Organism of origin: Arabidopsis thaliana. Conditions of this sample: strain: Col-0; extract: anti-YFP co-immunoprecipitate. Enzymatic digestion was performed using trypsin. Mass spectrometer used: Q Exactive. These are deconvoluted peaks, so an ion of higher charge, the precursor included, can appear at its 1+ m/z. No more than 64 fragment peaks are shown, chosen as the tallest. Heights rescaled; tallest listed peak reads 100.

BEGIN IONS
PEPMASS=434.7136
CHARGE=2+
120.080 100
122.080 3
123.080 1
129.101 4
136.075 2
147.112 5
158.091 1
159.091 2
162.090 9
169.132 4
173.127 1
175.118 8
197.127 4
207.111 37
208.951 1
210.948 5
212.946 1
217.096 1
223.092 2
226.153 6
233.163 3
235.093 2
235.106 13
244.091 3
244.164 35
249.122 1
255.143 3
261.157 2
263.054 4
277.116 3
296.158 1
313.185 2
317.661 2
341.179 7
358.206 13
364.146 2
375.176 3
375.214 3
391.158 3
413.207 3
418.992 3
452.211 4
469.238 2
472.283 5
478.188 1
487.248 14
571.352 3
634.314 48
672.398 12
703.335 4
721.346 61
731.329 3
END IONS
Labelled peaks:
m/z 120.080: Imm-F
m/z 129.101: y1-18
m/z 147.112: y1
m/z 207.111: a2
m/z 217.096: b2-18
m/z 226.153: y2-18
m/z 235.106: b2
m/z 244.091: EN internal
m/z 244.164: y2
m/z 249.122: FE-28 internal
m/z 277.116: FE internal
m/z 317.661: y5^2+
m/z 341.179: y3-17
m/z 358.206: y3
m/z 364.146: SFE internal
m/z 391.158: FEN internal
m/z 469.238: y4-18
m/z 478.188: SFEN internal
m/z 487.248: y4
m/z 634.314: y5
m/z 703.335: y6-18
m/z 721.346: y6
First choice: FSFENPK
Est. probability: 99%
PTMs: none
Error: -0.0 ppm
Bond coverage: 6 of 6